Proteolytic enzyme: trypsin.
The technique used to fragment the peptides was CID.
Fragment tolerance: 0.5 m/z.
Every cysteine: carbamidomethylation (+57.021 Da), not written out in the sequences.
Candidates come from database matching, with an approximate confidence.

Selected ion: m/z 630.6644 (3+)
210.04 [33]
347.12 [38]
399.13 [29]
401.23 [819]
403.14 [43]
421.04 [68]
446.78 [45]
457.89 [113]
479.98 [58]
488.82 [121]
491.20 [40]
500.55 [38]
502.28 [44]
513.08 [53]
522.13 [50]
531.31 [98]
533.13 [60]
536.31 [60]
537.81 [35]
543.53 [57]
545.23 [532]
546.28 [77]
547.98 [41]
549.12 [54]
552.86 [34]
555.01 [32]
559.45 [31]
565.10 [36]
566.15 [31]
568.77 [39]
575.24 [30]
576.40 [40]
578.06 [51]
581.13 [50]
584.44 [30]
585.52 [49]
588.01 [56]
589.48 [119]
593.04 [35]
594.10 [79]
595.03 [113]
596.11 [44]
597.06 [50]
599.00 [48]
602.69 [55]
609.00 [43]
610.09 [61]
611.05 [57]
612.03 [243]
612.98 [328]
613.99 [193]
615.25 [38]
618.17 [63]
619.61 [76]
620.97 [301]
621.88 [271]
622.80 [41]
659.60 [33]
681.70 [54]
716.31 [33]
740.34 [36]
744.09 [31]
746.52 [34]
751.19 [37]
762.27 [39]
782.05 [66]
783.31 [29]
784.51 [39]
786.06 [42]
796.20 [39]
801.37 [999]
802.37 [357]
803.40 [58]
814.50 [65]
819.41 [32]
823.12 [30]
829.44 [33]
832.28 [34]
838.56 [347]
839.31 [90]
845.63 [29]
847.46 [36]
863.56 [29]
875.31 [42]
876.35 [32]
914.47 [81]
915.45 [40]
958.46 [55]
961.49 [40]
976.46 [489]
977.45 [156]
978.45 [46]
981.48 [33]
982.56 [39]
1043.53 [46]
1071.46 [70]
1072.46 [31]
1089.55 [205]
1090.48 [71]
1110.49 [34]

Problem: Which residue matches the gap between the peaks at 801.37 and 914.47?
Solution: The two peaks differ by 113.10; this matches leucine or isoleucine (L/I), residue mass 113.08.

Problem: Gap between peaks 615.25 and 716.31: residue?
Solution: The spacing comes out at 101.06. That corresponds to threonine (T), residue mass 101.05.

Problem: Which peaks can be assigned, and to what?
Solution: y3 (347.12), y7++ (401.23), y8++ (457.89), b9++ (488.82), b10++ (545.23), y5 (575.24), b6 (615.25), b7 (716.31), y7 (801.37), y7 iso1 (802.37), y15++ (838.56), b8 (847.46), y8 (914.47), y8 iso1 (915.45), b9 (976.46), b9 iso1 (977.45), y9 (1043.53), b10 (1089.55), b10 iso1 (1090.48)

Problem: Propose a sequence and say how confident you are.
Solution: TILASETMEIPEEVTVK
Reliability: very strong

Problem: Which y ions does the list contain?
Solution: y3, y5, y7, y8, y9 and y15.

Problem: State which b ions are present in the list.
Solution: b6, b7, b8, b9 and b10.